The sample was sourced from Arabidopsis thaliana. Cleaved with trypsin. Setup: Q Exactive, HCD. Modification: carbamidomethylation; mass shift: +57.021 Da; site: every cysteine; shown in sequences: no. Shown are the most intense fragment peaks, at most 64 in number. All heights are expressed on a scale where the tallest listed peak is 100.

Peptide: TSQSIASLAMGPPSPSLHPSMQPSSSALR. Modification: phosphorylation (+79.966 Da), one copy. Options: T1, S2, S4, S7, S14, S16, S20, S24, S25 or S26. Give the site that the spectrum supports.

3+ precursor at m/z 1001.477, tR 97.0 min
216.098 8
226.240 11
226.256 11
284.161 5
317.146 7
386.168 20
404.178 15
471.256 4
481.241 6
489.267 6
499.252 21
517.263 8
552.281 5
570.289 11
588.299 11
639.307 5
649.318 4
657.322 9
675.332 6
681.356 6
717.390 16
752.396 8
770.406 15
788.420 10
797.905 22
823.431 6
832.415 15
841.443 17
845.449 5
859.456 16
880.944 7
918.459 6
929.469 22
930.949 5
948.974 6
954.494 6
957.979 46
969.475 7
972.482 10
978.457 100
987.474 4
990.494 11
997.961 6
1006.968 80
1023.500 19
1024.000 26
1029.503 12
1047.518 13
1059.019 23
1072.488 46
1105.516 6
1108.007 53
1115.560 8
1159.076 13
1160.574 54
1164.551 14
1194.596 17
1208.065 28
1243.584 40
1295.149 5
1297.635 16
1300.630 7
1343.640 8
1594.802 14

Checked against y_15^2 at 797.905 and y_15 at 1594.802: S14 fits, no fit for S16. The evidence from y_15^2 at 797.905, y_11 at 1160.574 and y_12 at 1297.635 fits S14 and not S20. There is a fit between y_18^2 at 978.457, y_19^2 at 1006.968 and y_21^2 at 1108.007 and S14, and none between y_18^2 at 978.457, y_19^2 at 1006.968 and y_21^2 at 1108.007 and S7. Site assignment: S14 (TSQSIASLAMGPPS(ph)PSLHPSMQPSSSALR).

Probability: 99%
Peak labels: y_7 (717.390), y_8 (845.449), y_11 (1160.574), y_12 (1297.635), y_12^2 (649.318), y_15 (1594.802), y_15^2 (797.905), y_18^2 (978.457), y_19^2 (1006.968), y_20^2 (1072.488), y_21^2 (1108.007), y_22^2 (1164.551), y_23^2 (1208.065), y_24^2 (1243.584), y_26^2 (1343.640), b_3 (317.146), b_4 (404.178), b_5 (517.263), b_6 (588.299), b_7 (675.332), b_8 (788.420), b_9 (859.456), b_10 (990.494), b_11 (1047.518), y_16-H3PO4^2 (832.415), y_17-H3PO4^2 (880.944), y_18-H3PO4^2 (929.469), y_19-H3PO4^2 (957.979), y_19-H2O^2 (997.961), y_20-H3PO4^2 (1023.500), y_21-H3PO4^2 (1059.019), y_22-H3PO4^2 (1115.560), y_23-H3PO4^2 (1159.076), y_24-H3PO4^2 (1194.596), b_4-H2O (386.168), b_5-H2O (499.252), b_6-H2O (570.289), b_7-H2O (657.322), b_8-H2O (770.406), b_9-H2O (841.443), b_10-H2O (972.482), b_11-H2O (1029.503), a_5 (489.267), internal SQ (216.098), y_20-H3PO4^2 isotope (1024.000)